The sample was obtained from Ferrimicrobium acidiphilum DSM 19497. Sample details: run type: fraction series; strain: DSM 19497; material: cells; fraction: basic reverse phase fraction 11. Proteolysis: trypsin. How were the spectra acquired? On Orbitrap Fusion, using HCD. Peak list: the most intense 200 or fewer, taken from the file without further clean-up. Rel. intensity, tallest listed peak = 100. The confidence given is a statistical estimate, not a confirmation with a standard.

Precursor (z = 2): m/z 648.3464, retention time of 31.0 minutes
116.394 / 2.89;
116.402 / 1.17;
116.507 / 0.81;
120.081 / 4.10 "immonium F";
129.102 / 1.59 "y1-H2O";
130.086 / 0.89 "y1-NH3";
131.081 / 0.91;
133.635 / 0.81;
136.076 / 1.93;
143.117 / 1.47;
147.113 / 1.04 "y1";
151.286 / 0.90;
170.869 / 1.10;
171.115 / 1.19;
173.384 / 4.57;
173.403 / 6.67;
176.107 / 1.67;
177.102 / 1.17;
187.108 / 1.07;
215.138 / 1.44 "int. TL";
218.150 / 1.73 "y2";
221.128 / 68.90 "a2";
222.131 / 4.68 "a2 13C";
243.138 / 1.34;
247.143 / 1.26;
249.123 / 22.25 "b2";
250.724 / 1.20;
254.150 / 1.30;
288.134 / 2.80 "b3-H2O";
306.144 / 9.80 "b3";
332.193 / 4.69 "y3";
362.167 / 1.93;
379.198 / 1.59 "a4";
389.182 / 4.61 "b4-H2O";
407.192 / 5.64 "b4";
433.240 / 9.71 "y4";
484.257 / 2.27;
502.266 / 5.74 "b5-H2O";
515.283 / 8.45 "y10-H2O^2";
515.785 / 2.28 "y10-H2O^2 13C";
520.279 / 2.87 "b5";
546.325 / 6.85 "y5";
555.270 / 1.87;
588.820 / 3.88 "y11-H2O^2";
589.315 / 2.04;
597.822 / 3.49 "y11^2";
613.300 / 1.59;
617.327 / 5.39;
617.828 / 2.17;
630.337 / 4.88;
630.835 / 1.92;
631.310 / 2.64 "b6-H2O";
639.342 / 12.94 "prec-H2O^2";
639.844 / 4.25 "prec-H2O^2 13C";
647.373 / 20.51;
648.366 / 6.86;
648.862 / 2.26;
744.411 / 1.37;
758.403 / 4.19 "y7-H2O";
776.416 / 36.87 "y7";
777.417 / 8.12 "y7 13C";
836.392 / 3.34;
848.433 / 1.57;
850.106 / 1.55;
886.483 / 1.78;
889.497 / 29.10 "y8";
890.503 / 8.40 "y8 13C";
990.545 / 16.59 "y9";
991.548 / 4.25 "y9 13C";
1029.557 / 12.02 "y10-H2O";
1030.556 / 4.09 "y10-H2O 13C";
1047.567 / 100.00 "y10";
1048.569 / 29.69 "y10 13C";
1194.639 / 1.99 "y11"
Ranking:
- TFGTLETLTNAK - 0.99
PTMs: none; Error: +1.1 ppm; Matched intensity: 82%; Bonds covered: 10 of 11; Source protein: Glucose-6-phosphate isomerase (pgi, A0A0D8FXW8); Protein positions: 213-224; Taxon: Ferrimicrobium acidiphilum; Precursor neutral mass: 1294.678 Da; Residues whose order the peaks leave open: E6-T7